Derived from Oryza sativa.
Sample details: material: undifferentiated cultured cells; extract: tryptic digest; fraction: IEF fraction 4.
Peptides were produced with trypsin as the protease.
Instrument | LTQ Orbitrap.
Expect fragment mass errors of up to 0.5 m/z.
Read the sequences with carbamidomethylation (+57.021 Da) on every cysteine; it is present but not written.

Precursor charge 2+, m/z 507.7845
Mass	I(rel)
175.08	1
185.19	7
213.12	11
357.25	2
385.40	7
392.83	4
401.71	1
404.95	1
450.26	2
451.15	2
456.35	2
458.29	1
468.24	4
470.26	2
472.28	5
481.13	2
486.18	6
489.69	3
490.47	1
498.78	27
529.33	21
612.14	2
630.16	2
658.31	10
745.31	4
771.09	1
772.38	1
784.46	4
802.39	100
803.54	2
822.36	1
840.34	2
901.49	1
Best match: LVGSEGSPIR
Estimated confidence: 0.99
Calculated mass: 1013.5506 Da | Precursor mass error: +3.8 ppm | Share of listed intensity explained: 90% | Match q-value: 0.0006 | Precursor neutral mass: 1013.554 Da
Explained peaks: 175.08 (y1), 185.19 (a2), 213.12 (b2), 357.25 (b4), 385.40 (y3), 392.83 (y8-H2O++), 451.15 (y9++), 468.24 (b5-H2O), 472.28 (y4), 486.18 (b5), 498.78 (prec-H2O++), 529.33 (y5), 612.14 (b7-H2O), 658.31 (y6), 745.31 (y7), 784.46 (y8-H2O), 802.39 (y8), 803.54 (y8 13C), 822.36 (b9-H2O)